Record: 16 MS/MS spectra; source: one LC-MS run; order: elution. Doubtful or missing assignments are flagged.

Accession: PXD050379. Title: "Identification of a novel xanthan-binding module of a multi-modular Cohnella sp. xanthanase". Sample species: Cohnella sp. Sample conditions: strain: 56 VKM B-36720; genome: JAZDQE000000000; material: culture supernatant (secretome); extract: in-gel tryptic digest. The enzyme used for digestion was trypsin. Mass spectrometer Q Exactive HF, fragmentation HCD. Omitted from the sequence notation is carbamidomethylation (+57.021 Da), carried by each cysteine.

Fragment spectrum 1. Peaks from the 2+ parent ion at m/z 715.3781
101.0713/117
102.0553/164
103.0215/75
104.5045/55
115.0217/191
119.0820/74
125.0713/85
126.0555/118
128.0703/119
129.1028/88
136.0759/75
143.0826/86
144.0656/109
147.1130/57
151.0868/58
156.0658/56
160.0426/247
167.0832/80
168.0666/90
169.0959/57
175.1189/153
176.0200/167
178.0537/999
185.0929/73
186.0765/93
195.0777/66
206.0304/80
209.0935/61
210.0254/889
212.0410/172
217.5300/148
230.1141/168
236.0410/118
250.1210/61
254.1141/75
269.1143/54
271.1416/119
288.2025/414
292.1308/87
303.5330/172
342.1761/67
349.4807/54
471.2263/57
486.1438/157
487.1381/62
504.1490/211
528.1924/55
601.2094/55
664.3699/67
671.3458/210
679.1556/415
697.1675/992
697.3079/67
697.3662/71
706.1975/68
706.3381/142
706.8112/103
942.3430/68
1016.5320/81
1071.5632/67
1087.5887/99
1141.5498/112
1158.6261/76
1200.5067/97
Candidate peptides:
- AAQAAEQEKVDLR as its M+1 isotope | 0.70
Peak annotations:
101.07	Q immonium
102.06	E immonium
125.07	b2-H2O
143.08	b2
175.12	y1
254.11	b3-NH3
271.14	b3
288.20	y2
342.18	b4
1016.53	y8
1087.59	y9
1141.55	b11
1158.63	y10

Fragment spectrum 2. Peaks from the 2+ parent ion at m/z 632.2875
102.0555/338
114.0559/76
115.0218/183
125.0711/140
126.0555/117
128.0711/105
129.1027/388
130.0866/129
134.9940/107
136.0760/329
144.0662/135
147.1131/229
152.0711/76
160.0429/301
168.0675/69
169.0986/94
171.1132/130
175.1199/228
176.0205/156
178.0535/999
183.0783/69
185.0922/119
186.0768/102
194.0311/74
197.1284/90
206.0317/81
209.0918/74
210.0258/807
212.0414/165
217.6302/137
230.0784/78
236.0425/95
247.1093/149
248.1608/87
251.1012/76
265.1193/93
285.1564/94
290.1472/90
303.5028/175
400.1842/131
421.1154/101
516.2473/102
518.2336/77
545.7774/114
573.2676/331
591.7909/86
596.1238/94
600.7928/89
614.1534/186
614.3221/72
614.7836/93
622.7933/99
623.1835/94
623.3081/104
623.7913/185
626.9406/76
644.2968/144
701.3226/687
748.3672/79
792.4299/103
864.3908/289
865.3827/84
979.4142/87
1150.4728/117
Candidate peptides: no confident match

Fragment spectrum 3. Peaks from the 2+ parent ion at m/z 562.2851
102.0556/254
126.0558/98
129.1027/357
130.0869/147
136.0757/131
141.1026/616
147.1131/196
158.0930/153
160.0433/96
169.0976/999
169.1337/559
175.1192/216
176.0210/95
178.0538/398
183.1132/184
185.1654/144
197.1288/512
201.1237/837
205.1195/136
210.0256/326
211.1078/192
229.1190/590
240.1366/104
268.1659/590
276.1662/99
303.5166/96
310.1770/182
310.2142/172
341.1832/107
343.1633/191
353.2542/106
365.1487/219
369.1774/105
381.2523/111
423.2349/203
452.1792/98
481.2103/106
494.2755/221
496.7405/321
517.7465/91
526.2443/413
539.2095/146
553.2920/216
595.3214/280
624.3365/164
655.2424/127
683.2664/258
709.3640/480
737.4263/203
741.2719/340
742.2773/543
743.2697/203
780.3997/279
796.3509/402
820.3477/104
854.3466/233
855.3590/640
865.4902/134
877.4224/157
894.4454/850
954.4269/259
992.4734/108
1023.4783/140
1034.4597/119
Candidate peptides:
- VENANTAFTR as its M+1 isotope | 0.99
Share of listed intensity explained: 30%; Bond coverage: 9 of 9; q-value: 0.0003; Protein match: Phosphoribosylformylglycinamidine synthase subunit PurQ (purQ, A0ABT6TN01); Order taken from the database: none
Peak annotations:
102.06	E immonium
158.09	y1-NH3
175.12	y1
201.12	a2
211.11	b2-H2O
229.12	b2
276.17	y2
343.16	b3
423.23	y3
494.28	y4
595.32	y5
709.36	y6
780.40	y7
877.42	y8-NH3
894.45	y8
1023.48	y9

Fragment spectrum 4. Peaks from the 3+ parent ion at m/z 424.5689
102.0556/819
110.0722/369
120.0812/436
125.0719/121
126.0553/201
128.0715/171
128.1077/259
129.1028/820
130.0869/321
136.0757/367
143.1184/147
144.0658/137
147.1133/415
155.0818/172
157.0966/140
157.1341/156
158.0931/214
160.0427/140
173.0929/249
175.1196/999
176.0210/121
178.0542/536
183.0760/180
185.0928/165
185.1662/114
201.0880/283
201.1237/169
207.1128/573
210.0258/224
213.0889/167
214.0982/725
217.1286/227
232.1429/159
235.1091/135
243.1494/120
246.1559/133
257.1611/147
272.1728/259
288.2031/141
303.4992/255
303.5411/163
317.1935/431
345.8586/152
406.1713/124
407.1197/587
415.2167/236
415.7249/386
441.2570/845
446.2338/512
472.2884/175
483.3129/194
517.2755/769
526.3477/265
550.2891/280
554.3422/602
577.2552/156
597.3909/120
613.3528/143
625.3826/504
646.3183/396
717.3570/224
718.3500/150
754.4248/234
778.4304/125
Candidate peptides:
- RLNGLAEAEAAR as its M+1 isotope | 0.99
Share of listed intensity explained: 38%; Bond coverage: 8 of 11; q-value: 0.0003; Protein match: Flotillin family protein (KB449_15910, A0ABT6TI35); Order taken from the database: R1-G4
Peak annotations:
102.06	E immonium
158.09	y1-NH3
175.12	y1
246.16	y2
317.19	y3
415.72	y8++
441.26	b4
446.23	y4
517.28	y5
526.35	a5
554.34	b5
625.38	b6
646.32	y6
717.36	y7
754.42	b7

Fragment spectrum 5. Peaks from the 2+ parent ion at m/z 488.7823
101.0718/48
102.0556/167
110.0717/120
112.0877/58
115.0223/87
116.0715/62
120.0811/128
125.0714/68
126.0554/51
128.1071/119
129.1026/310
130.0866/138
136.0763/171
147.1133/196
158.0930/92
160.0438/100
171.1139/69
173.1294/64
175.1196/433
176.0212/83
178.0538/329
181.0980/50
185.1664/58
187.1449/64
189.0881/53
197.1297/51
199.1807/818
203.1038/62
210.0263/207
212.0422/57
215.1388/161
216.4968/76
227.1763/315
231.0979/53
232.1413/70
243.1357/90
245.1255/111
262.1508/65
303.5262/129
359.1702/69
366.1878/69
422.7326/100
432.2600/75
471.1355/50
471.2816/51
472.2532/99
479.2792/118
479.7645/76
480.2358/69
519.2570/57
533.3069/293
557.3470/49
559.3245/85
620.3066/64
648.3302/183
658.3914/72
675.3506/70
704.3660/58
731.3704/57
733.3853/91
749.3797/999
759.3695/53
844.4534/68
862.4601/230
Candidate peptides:
- ILTDTTVGR as its M+1 isotope | 0.99
Share of listed intensity explained: 51%; Bond coverage: 7 of 8; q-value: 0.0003; Protein match: Copper resistance protein CopC (KB449_06495, A0ABT6TF67); Order taken from the database: T6-V7
Peak annotations:
112.09	R-NH3 immonium
158.09	y1-NH3
175.12	y1
187.14	int. LT-CO
197.13	int. LT-H2O
199.18	a2
203.10	int. TT
215.14	int. LT
227.18	b2
232.14	y2
366.19	y7-H2O++
422.73	y8-H2O++
432.26	y4
479.28	parent-H2O++
479.76	parent-NH3++
533.31	y5
648.33	y6
731.37	y7-H2O
749.38	y7
844.45	y8-H2O
862.46	y8

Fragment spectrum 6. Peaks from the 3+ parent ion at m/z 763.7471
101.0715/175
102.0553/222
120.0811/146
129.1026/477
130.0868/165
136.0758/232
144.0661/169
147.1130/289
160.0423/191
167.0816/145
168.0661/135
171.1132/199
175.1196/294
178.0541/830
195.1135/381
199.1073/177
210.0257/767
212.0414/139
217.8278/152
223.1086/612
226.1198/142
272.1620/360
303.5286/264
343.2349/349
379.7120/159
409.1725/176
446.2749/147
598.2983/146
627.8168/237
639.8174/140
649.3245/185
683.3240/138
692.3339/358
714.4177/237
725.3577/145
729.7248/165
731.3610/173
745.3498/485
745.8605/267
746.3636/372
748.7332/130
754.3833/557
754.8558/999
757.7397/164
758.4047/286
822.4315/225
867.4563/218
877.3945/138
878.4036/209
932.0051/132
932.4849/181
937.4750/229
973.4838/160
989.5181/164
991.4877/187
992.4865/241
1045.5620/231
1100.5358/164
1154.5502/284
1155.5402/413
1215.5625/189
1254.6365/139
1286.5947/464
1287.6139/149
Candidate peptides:
- TPIDKGGYGLSDEKIAQTAPVK as its M+1 isotope | 0.80
Peak annotations:
101.07	Q immonium
102.06	E immonium
129.10	y1-H2O
130.09	y1-NH3
136.08	Y immonium
147.11	y1
171.11	a2
199.11	b2
343.23	y3
714.42	y7
729.72	y21+++
731.36	b14++
757.74	parent-NH3+++
867.46	y17++
973.48	b19++
1045.56	y20++

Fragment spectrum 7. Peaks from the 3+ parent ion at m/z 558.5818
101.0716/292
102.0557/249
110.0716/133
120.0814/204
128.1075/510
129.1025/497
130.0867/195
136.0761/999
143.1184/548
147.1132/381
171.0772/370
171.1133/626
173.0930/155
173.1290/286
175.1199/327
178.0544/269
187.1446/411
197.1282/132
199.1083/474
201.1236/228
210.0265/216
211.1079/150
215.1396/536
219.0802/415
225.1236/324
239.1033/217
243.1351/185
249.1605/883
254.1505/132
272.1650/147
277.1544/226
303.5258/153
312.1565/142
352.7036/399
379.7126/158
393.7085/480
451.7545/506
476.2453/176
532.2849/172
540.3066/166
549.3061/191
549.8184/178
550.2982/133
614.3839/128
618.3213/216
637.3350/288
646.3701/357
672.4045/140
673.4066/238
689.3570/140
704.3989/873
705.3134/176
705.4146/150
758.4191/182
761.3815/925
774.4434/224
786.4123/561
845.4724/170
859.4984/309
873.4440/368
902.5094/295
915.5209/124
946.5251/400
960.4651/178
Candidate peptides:
- DMQEDKEGMFDTVK as its M+1 isotope | 0.60
Peak annotations:
101.07	Q immonium
102.06	E immonium
120.08	F immonium
129.10	y1-H2O
130.09	y1-NH3
147.11	y1
219.08	a2
705.31	y12-NH3++

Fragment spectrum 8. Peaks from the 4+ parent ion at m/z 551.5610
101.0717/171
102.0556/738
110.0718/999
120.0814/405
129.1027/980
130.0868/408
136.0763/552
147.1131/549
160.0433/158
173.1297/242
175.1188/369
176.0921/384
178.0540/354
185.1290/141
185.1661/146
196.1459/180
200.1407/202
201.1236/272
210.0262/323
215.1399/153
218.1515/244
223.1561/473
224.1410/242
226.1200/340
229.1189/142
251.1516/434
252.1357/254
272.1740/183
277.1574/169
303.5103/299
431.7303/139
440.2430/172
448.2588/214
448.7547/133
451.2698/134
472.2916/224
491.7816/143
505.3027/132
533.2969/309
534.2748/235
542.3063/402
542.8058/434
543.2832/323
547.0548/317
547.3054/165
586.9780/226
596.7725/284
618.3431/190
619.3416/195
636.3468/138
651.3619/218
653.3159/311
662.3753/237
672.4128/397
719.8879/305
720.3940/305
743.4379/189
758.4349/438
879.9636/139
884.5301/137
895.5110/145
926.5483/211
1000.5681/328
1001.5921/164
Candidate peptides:
- HIVTANKDLMALHGQEILAK as its M+1 isotope | 0.99
Share of listed intensity explained: 48%; Bond coverage: 11 of 19; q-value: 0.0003; Order taken from the database: H1-I2, A5-N6, L9-L12, G14-E16
Peak annotations:
101.07	Q immonium
102.06	E immonium
110.07	H immonium
129.10	y1-H2O
130.09	y1-NH3
147.11	y1
200.14	y2-H2O
201.12	y2-NH3
218.15	y2
223.16	a2
251.15	b2
431.73	b8-NH3++
440.24	b8++
448.26	y8++
451.27	b4
547.05	parent-NH3++++
547.31	parent-NH3++++ iso1
586.98	b16+++
618.34	y17+++
636.35	b6
651.36	y18+++
662.38	y12++
719.89	y13++
720.39	y13++ iso1
758.43	y7
879.96	b16++
895.51	y8

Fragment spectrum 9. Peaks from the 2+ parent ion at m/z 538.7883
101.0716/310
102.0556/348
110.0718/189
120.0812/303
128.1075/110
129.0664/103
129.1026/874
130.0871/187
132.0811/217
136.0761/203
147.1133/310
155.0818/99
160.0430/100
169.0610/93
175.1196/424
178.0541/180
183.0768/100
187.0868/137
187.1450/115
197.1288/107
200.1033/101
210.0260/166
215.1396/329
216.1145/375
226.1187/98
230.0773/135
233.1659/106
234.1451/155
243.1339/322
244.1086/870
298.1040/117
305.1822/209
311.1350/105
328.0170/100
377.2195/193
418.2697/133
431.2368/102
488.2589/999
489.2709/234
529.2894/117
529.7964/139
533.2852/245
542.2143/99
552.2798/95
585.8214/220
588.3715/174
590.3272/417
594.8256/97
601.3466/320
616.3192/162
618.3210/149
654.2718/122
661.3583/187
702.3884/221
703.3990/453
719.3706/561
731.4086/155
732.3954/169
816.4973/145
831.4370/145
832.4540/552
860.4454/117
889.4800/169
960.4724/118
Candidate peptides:
- GWLETSQVR as its M+1 isotope | 0.99
Share of listed intensity explained: 26%; Bond coverage: 4 of 8; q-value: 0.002; Protein match: 1-(5-phosphoribosyl)-5-[(5-phosphoribosylamino)methylideneamino] imidazole-4-carboxamide isomerase (hisA, A0ABT6TPP7); Order taken from the database: G1-W2, T5-V8
Peak annotations:
101.07	Q immonium
102.06	E immonium
175.12	y1
216.11	a2
244.11	b2
590.33	y5
719.37	y6
832.45	y7

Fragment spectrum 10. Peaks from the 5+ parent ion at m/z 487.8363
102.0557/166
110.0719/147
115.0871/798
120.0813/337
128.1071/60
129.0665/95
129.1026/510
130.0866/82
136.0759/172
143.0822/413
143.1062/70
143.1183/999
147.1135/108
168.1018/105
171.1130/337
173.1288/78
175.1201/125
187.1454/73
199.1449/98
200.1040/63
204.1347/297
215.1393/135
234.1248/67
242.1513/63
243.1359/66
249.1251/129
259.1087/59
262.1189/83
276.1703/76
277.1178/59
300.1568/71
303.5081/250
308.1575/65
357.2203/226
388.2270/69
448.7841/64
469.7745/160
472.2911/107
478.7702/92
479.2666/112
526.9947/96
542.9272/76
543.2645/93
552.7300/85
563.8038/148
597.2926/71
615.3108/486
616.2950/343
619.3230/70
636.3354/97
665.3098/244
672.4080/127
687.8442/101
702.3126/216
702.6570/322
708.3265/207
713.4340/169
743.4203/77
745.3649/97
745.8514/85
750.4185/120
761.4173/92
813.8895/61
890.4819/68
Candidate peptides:
- AAGLEFGYHN[Deamidated]HAFEFKPAQDGK | 0.95
Share of listed intensity explained: 67%; Bond coverage: 14 of 21; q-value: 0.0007; Protein match: Sugar phosphate isomerase/epimerase (KB449_27810, A0ABT6TRC8); Order taken from the database: A12-E14, F15-K16, P17-D20
Peak annotations:
102.06	E immonium
110.07	H immonium
115.09	a2
120.08	F immonium
129.07	int. AG
129.10	y1-H2O
130.09	y1-NH3
136.08	Y immonium
143.08	b2
143.12	int. GL-CO
147.11	y1
171.11	int. GL
200.10	b3
204.13	y2
215.14	int. LE-CO
242.15	int. AGL
243.14	int. LE
249.13	int. EF-CO
259.11	int. EF-H2O
276.17	int. FK
277.12	int. EF
300.16	int. GLE
308.16	y6++
542.93	y14+++
543.26	y14+++ iso1
597.29	y15+++
615.31	y6
616.30	y16+++
619.32	y11++
665.31	y17+++
687.84	y12++
708.33	y18+++
745.36	y13++
813.89	y14++
890.48	y8

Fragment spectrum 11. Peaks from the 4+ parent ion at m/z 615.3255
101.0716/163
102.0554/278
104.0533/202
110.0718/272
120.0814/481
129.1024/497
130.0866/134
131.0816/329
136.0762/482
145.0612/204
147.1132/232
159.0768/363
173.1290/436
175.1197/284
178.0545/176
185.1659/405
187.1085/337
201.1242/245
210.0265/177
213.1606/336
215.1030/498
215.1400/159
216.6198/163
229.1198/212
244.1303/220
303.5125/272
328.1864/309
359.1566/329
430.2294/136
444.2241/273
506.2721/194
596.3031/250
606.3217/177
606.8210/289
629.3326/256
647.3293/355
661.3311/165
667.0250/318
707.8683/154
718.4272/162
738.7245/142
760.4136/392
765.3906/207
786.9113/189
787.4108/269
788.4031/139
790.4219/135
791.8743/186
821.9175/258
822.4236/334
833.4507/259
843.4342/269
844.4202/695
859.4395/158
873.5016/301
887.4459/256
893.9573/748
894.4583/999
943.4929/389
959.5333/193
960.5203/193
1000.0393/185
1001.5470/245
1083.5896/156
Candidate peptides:
- SGVDVLVVDSAHGHHIDIVTMVR as its M+2 isotope | 0.99
Share of listed intensity explained: 39%; Bond coverage: 15 of 22; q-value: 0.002; Protein match: Inosine-5'-monophosphate dehydrogenase (guaB, A0ABT6TR57); Order taken from the database: S10-A11, H12-H14, H15-I16, I18-V19, T20-V22
Peak annotations:
104.05	M immonium
110.07	H immonium
145.06	b2
175.12	y1
244.13	b3
328.19	int. DVL
359.16	b4
506.27	y4
596.30	y16+++
629.33	y17+++
667.03	y18+++
707.87	y12++
718.43	y6
786.91	y14++
787.41	y14++ iso1
790.42	y22+++
833.45	y7
844.42	y15++
893.96	y16++
894.46	y16++ iso1
943.49	y17++
1000.04	y18++
1083.59	y9

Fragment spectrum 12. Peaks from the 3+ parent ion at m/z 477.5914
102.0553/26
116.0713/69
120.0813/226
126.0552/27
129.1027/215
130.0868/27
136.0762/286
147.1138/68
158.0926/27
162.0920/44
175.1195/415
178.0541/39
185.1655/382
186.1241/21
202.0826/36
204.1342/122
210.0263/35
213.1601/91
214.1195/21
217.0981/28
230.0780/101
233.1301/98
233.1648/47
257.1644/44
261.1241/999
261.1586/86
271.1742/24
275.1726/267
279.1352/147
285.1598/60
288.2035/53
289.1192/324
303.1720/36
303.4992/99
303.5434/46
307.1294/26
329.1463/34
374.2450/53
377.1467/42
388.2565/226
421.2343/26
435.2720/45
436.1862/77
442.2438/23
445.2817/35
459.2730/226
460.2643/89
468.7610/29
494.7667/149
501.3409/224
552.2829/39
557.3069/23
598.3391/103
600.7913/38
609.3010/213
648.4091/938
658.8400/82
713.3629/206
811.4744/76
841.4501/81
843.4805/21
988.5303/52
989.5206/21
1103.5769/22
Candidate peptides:
- LVNDFKDYFIR as its M+1 isotope | 0.99
Share of listed intensity explained: 33%; Bond coverage: 10 of 10; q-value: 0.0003; Protein match: Altronate dehydratase family protein (KB449_33765, A0ABT6TUE8); Order taken from the database: none
Peak annotations:
120.08	F immonium
136.08	Y immonium
158.09	y1-NH3
175.12	y1
185.17	a2
213.16	b2
271.17	y2-NH3
288.20	y2
329.15	int. VND
377.15	int. NDF
421.23	y6++
435.27	y3
494.77	y7++
552.28	y8++
598.34	y4
600.79	y9-NH3++
609.30	y9++
658.84	y10++
713.36	y5
841.45	y6
988.53	y7

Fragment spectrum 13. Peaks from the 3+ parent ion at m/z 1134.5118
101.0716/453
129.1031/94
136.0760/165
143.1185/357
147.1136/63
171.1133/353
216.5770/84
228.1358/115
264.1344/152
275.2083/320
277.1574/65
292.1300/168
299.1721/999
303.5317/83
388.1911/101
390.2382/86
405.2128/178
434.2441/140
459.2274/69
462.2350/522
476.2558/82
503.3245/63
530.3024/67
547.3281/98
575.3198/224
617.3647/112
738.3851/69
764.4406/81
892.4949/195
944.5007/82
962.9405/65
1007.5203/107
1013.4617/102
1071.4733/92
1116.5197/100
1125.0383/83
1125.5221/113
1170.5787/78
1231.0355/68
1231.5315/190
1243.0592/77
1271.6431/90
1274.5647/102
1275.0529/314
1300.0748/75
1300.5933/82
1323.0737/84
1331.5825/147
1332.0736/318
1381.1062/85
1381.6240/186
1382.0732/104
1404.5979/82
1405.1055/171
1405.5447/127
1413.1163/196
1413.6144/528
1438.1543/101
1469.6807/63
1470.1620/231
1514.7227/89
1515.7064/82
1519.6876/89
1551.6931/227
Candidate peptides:
- AVQYLYNSGSEYTFM[Oxidation]DN[Deamidated]ETYDQFNLDKK as its M+1 isotope | 0.65
- AVQYLYNSGSEYTFM[Oxidation]DNETYDQFNLDKK as its M+2 isotope | 0.15
- AVQYLYN[Deamidated]SGSEYTFM[Oxidation]DNETYDQFNLDKK as its M+1 isotope | 0.10
Deamidation and a 13C precursor both add about 1 Da.
Protein match: Elongation factor P (efp, A0ABT6TEU2)
Peak annotations, assuming the first:
101.07	Q immonium
129.10	y1-H2O
136.08	Y immonium
143.12	a2
147.11	y1
171.11	b2
228.14	int. VQ
264.13	int. QY-CO
275.21	y2
277.16	int. YL
292.13	int. QY
299.17	b3
390.24	y3
405.21	int. QYL
434.24	a4
462.24	b4
503.32	y4
547.33	a5
575.32	b5
617.36	y5
738.39	b6
764.44	y6
892.49	y7
962.94	y15++
1007.52	y8
1013.46	y16++
1170.58	y9
1231.53	y20++
1271.64	y10
1275.05	y21++
1300.07	y22-CH4SO++
1323.07	y22-H2O++
1332.07	y22++
1404.60	y23-H2O++
1405.11	y23-NH3++
1413.61	y23++
1470.16	y24++
1515.71	y12
1551.69	y25++

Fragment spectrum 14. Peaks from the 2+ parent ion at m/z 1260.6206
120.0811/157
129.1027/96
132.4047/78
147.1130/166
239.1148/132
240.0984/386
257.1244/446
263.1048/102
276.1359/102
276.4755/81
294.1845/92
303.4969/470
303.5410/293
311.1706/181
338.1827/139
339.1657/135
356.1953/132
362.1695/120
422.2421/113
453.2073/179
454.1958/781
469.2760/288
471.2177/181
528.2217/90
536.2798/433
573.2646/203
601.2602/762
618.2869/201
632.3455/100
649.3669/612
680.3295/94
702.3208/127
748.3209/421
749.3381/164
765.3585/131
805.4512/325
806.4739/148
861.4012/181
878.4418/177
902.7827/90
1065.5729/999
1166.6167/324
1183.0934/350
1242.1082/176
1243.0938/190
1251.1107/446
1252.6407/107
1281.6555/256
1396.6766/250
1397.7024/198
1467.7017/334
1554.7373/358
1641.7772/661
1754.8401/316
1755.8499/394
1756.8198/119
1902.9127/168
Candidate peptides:
- QQVDFFLSSADDTPYGVLNQFK as its M+1 isotope | 0.99
Share of listed intensity explained: 75%; Bond coverage: 18 of 21; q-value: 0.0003; Protein match: Glycoside hydrolase family 9 protein (KB449_19600, A0ABT6TK39); Order taken from the database: P14-Y15, G16-V17
Peak annotations:
120.08	F immonium
129.10	y1-H2O
147.11	y1
239.11	b2-H2O
240.10	b2-NH3
257.12	b2
263.10	int. DF
276.14	int. QF
294.18	y2
338.18	b3-H2O
339.17	b3-NH3
356.20	b3
362.17	int. VDF
422.24	y3
453.21	b4-H2O
454.20	b4-NH3
471.22	b4
536.28	y4
601.26	b5-NH3
618.29	b5
632.35	y5-NH3
649.37	y5
748.32	b6-NH3
765.36	b6
805.45	y7
861.40	b7-NH3
878.44	b7
1065.57	y9
1166.62	y10
1251.11	parent-H2O++
1281.66	y11
1396.68	y12
1467.70	y13
1554.74	y14
1641.78	y15
1754.84	y16
1755.85	y16 iso1

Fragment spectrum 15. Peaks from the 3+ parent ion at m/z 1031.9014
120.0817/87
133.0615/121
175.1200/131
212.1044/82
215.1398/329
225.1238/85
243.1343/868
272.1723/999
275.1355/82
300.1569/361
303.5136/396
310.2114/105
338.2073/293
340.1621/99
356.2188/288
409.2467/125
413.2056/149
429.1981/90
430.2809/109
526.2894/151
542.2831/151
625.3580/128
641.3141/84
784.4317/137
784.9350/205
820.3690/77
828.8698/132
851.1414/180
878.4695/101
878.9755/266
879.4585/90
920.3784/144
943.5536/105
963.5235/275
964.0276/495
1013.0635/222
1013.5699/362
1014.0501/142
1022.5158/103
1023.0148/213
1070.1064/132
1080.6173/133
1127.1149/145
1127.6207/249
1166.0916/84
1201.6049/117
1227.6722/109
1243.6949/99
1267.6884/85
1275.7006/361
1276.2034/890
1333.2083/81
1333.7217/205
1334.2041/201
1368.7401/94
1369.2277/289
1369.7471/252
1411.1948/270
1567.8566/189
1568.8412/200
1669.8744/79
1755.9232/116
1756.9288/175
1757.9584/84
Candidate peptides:
- ELIADPSIDIVGISTPNLYHSEIAIAALR as its M+2 isotope | 0.90
- ELIADPSIDIVGISTPN[Deamidated]LYHSEIAIAALR as its M+1 isotope | 0.05
Deamidation and a 13C precursor both add about 1 Da.
Share of listed intensity explained: 60%; Bond coverage: 14 of 28; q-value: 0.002; Protein match: Gfo/Idh/MocA family oxidoreductase (KB449_13415, A0ABT6TJ47); Order taken from the database: E1-L2, P6-I8, D9-I10, G12-I13, S14-T15, P16-L18, S21-I25, A26-L28
Peak annotations, assuming the first:
175.12	y1
215.14	a2
225.12	b2-H2O
243.13	b2
300.16	int. IAD
338.21	b3-H2O
356.22	b3
409.25	b4-H2O
413.21	int. DPSI
430.28	y4
526.29	int. PSIDI
542.28	b5
625.36	int. PSIDIV
784.43	y14++
784.94	y14++ iso1
878.47	y16++
878.98	y16++ iso1
943.55	y9
963.52	y18++
964.03	y18++ iso1
1013.06	y19++
1013.57	y19++ iso1
1080.62	y10
1127.11	y21++
1127.62	y21++ iso1
1243.69	y11
1275.70	y24++
1276.20	y24++ iso1
1333.21	y25++
1368.74	y26++
1567.86	y14
1755.92	y16
1756.93	y16 iso1

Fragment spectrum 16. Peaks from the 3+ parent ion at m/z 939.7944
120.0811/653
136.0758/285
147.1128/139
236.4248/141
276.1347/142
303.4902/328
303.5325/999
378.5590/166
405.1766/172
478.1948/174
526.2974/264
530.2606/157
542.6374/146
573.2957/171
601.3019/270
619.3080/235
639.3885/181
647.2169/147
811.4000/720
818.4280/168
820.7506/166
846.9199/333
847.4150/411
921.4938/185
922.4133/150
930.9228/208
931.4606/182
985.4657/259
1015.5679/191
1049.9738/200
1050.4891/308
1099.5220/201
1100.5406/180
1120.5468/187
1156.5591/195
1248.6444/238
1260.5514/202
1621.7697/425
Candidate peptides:
- AGFETLVEGGYAPEM[Oxidation]AYFEVLHELK as its M+1 isotope | 0.85
Share of listed intensity explained: 52%; Bond coverage: 11 of 24; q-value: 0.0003; Protein match: Ketol-acid reductoisomerase (NADP(+)) (ilvC, A0ABT6TK08); Order taken from the database: A1-F3, T5-L6, G9-Y11, P13-M15, A16-V20, H22-L24
Peak annotations:
120.08	F immonium
136.08	Y immonium
147.11	y1
276.13	b3
405.18	b4
526.30	y4
601.30	b6-H2O
619.31	b6
639.39	y5
811.40	y13++
846.92	y14++
847.42	b8
985.47	y17++
1049.97	y18++
1099.52	y19++
1248.64	y10
1621.77	y13